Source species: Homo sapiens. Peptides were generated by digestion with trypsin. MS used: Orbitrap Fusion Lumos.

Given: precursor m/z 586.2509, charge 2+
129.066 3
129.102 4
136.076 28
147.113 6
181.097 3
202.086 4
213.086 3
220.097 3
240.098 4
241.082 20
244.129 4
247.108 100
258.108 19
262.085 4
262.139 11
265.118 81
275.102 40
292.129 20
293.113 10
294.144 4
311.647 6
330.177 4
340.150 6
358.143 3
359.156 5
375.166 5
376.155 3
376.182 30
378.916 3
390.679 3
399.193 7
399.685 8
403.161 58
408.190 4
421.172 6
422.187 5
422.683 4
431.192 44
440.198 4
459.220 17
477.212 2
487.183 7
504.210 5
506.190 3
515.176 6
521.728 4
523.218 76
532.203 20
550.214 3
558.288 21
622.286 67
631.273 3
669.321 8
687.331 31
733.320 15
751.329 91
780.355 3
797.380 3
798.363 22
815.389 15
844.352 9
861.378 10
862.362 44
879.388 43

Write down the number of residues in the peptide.
Residues: 9.

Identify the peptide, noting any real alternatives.
* EYQEVM[Oxidation]NS[Formyl]K: probable, 90%

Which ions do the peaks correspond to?
y1-H2O 129.10, Y immonium 136.08, y1 147.11, QE-H2O internal 240.10, y2-H2O 244.13, QE internal 258.11, M[Oxidation]N internal 262.09, y2 262.14, a2 265.12, b2-H2O 275.10, YQ internal 292.13, b2 293.11, y5²⁺ 311.65, EVM[Oxidation]-H2O internal 358.14, y3-NH3 359.16, EVM[Oxidation] internal 376.16, y3 376.18, b3-H2O 403.16, b3 421.17, y7-H2O²⁺ 431.19, y7²⁺ 440.20, y4-CH4SO 459.22, QEVM[Oxidation] internal 504.21, y4-NH3 506.19, y8²⁺ 521.73, y4 523.22, b4-H2O 532.20, b4 550.21, y5-CH4SO 558.29, y5 622.29, b5-H2O 631.27, y6-CH4SO 687.33, y6-H2O 733.32, y6 751.33, y7-CH4SO 815.39, y7-H2O 861.38, y7-NH3 862.36, y7 879.39